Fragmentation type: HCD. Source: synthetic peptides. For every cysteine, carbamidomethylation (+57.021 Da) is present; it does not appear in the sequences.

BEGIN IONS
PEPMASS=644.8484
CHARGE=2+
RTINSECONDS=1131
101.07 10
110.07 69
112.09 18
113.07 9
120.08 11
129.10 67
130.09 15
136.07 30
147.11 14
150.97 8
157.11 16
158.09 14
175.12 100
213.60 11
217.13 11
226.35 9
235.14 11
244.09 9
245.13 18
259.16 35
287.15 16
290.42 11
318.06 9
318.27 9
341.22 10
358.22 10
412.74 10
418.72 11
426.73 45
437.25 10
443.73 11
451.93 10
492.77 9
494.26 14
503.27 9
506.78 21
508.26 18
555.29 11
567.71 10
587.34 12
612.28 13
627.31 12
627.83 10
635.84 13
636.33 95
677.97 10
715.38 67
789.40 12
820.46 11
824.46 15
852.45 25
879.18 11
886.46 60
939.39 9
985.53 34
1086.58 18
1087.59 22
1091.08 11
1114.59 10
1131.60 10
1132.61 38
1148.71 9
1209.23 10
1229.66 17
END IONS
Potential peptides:
* RFVPSQHYVR (99%)
Error: -1.1 ppm
Matched intensity: 61%
Precursor neutral mass: 1287.682 Da
Interpreted peaks:
- y1, 175.12
- precursor-NH3++, 636.33
- Imm-H, 110.07
- b6, 715.38
- y7, 886.46
- b7++, 426.73
- y9, 1132.61
- y8, 985.53
- Imm-Y, 136.07
- b7, 852.45
- a9 iso1, 1087.59
- a9, 1086.58
- b8++, 508.26
- Imm-R-NH3, 112.09
- b2-NH3, 287.15
- y1-H2O, 157.11
- a7, 824.46
- y1-NH3, 158.09
- precursor-H2O++, 635.84
- y6, 789.40
- b5, 587.34
- y7++, 443.73
- Imm-F, 120.08
- Imm-Q, 101.07
- b9, 1114.59
- y3, 437.25